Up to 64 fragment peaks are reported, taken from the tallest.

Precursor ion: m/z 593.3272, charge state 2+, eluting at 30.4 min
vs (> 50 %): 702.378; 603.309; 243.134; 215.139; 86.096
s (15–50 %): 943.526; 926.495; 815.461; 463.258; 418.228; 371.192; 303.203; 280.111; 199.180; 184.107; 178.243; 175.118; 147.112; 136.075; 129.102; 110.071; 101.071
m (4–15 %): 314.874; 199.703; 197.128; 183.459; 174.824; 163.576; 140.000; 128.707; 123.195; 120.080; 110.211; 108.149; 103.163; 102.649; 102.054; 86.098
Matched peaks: 147.11 (y1), 303.20 (y3), 418.23 (y4), 603.31 (y6), 702.38 (y7), 815.46 (y8), 943.53 (y9), 243.13 (b2), 371.19 (b3), 129.10 (y1-18), 926.50 (y9-17), 463.26 (y9-18^2), 215.14 (a2), 86.10 (L/I immonium), 101.07 (Q immonium), 102.05 (E immonium)
Call: LEQLVNADGVK, 0.99
Modified residues: none
Theoretical neutral mass: 1184.6401 Da
Error: -0.2 ppm
Matched intensity: 69%
Observed mass: 1184.640 Da

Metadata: Sample from Prevotella intermedia ATCC 25611 = DSM 20706. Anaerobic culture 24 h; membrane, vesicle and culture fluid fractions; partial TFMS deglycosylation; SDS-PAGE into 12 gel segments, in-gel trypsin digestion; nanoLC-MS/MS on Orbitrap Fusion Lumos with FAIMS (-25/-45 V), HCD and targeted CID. Experimental condition: strain: ATCC 25611; medium: brain-heart infusion and tryptic soy broth with hemin, vitamin K and cysteine; time: 24 h growth. Digestion: trypsin. MS/MS acquired on Orbitrap Fusion Lumos.